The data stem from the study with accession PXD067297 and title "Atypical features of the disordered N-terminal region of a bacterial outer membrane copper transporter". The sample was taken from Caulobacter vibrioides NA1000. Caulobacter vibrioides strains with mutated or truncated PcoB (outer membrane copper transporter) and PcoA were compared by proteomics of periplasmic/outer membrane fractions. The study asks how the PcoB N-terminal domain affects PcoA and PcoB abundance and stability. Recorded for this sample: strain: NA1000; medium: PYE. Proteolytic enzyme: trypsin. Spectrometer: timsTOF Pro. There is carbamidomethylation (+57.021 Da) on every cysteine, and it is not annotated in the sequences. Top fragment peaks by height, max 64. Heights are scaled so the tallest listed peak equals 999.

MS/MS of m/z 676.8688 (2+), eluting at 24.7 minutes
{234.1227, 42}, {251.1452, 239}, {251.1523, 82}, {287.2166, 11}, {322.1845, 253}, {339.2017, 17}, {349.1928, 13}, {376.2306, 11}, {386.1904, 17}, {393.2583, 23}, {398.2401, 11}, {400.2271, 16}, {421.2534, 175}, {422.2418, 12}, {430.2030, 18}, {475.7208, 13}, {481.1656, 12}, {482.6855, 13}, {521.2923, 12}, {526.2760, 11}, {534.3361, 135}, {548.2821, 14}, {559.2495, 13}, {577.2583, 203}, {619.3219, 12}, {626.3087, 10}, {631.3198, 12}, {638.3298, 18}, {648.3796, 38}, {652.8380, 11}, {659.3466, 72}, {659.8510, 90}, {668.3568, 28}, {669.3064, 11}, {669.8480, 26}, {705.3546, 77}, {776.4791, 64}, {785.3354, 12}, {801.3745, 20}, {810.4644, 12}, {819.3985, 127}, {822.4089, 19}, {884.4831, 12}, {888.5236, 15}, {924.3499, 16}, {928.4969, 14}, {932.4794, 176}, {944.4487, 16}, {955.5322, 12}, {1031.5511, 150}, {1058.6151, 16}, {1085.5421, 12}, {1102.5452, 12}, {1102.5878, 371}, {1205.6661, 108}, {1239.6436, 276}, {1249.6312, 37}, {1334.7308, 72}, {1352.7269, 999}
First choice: LHAVINKPGQFE - 99%
Modifications: none | Theoretical neutral mass: 1351.7248 Da | Precursor error: -1.3 ppm | Matched intensity: 78% | Backbone bonds with an ion: 9 of 11 | Source protein: Ubiquinol oxidase subunit 2 (qoxA, A0A0H3C994) | Residues: 205-216 | Peptide ends: one end was not made by the enzyme
Annotation:
{234.1227, 42} (?), {251.1452, 239} (?), {251.1523, 82} (b2), {287.2166, 11} (?), {322.1845, 253} (b3), {339.2017, 17} (?), {349.1928, 13} (?), {376.2306, 11} (?), {386.1904, 17} (?), {393.2583, 23} (a4), {398.2401, 11} (int. AVIN), {400.2271, 16} (?), {421.2534, 175} (b4), {422.2418, 12} (?), {430.2030, 18} (?), {475.7208, 13} (?), {481.1656, 12} (?), {482.6855, 13} (?), {521.2923, 12} (b10-NH3 2+), {526.2760, 11} (?), {534.3361, 135} (b5), {548.2821, 14} (?), {559.2495, 13} (y5-H2O), {577.2583, 203} (y5), {619.3219, 12} (?), {626.3087, 10} (?), {631.3198, 12} (?), {638.3298, 18} (?), {648.3796, 38} (b6), {652.8380, 11} (?), {659.3466, 72} (?), {659.8510, 90} (?), {668.3568, 28} (prec-NH3 2+), {669.3064, 11} (?), {669.8480, 26} (?), {705.3546, 77} (y6), {776.4791, 64} (b7), {785.3354, 12} (?), {801.3745, 20} (y7-H2O), {810.4644, 12} (?), {819.3985, 127} (y7), {822.4089, 19} (?), {884.4831, 12} (?), {888.5236, 15} (?), {924.3499, 16} (?), {928.4969, 14} (?), {932.4794, 176} (y8), {944.4487, 16} (?), {955.5322, 12} (?), {1031.5511, 150} (y9), {1058.6151, 16} (b10), {1085.5421, 12} (y10-NH3), {1102.5452, 12} (?), {1102.5878, 371} (y10), {1205.6661, 108} (b11), {1239.6436, 276} (y11), {1249.6312, 37} (?), {1334.7308, 72} (?), {1352.7269, 999} (prec)